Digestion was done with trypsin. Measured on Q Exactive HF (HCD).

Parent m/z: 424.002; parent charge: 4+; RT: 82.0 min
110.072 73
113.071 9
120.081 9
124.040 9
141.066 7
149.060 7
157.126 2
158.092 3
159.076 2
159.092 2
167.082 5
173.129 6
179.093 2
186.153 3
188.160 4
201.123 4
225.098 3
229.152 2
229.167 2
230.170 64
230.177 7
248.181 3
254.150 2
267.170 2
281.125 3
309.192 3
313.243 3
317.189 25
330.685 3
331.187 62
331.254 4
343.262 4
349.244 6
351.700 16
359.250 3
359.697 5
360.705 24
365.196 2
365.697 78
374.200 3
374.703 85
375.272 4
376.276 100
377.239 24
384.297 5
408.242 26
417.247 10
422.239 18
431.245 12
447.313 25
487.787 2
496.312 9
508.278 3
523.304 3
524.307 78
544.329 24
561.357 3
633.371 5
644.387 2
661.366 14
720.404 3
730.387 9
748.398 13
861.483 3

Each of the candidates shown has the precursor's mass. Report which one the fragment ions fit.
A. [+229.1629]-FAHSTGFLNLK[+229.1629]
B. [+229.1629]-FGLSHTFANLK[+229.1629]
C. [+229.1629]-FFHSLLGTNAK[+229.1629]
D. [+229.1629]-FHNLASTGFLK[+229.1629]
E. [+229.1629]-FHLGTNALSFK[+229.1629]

C, i.e. [+229.1629]-FFHSLLGTNAK[+229.1629]. b and y ion matches: 2 for A, 2 for B, 12 for C, 2 for D and 2 for E.

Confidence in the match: high
Interpreted peaks:
y1 +K[+229.1629] 376.28
y2 +A 447.31
y3 +N 561.36
b1 +[+229.1629]-F 377.24
b2 +F 524.31
b3 +H 661.37
b3 2+ 331.19
b4 +S 748.40
b4 2+ 374.70
b5 +L 861.48
b5 2+ 431.25
b6 2+ +L 487.79
y1-NH3 359.25
y3-NH3 544.33
y4-H2O 644.39
y5-NH3 2+ 351.70
y6-NH3 2+ 408.24
b4-H2O 730.39
b4-H2O 2+ 365.70
b5-H2O 2+ 422.24
a1 349.24
a2 496.31
a3 633.37
a4 720.40
int. GT-H2O 141.07
int. GT 159.08
int. SL-CO 173.13
int. SL 201.12
int. HS 225.10
immonium H 110.07
immonium F 120.08
tag ion 230.17